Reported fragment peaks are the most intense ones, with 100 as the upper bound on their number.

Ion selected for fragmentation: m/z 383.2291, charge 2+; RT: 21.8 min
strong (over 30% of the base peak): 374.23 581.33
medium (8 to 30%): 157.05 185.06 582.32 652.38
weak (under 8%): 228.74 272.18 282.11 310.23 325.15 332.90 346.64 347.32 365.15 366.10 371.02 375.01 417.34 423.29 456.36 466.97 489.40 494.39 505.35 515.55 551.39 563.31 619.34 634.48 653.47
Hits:
* LASALYK, firm
PTMs: none
Chemical formula: C36H60N8O10
Bond coverage: 5 of 6
Explained peaks:
157.05,a(2)
185.06,b(2)
310.23,y(2)
374.23,prec-H2O++
423.29,y(3)
494.39,y(4)
563.31,y(5)-H2O
581.33,y(5)
582.32,y(5) isotope
652.38,y(6)
653.47,y(6) isotope

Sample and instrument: Sample conditions: run type: fraction series; organism: Methanosaeta and Candidatus Velamenicoccus archaeovorus (enrichment culture); material: cells; medium: methanogenic medium with limonene as carbon source; extract: 10 000 S pellet (10kS cells); fraction: gel slice 10. The digesting enzyme was trypsin. Measured on LTQ Orbitrap Velos (CID). Fragment tolerance: 0.5 m/z.